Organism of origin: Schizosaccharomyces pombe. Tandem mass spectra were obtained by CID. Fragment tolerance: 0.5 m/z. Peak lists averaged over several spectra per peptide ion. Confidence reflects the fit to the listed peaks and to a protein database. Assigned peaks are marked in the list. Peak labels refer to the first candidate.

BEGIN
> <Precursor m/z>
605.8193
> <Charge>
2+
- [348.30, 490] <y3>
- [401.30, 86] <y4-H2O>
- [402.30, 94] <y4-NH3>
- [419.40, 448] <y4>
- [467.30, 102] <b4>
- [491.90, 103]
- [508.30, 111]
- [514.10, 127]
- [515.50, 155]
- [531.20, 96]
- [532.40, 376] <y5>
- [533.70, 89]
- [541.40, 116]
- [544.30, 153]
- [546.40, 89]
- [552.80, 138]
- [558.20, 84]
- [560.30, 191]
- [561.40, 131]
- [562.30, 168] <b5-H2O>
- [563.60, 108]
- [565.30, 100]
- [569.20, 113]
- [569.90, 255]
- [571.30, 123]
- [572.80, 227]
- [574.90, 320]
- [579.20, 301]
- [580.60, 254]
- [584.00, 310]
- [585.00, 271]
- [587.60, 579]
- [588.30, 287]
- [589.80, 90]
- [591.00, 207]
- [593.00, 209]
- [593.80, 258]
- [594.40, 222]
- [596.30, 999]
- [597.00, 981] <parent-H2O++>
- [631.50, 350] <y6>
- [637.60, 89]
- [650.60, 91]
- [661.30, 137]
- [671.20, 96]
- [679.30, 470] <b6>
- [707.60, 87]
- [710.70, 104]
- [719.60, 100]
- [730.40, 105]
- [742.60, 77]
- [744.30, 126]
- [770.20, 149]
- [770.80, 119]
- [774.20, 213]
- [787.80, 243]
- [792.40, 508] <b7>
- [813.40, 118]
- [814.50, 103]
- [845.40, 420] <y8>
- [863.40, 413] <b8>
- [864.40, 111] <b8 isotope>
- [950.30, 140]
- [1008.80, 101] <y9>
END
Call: DSYTLVIASNK (prob. 0.99)
Mods: none | Molecular formula: C53H87N13O19 | Matched intensity: 36%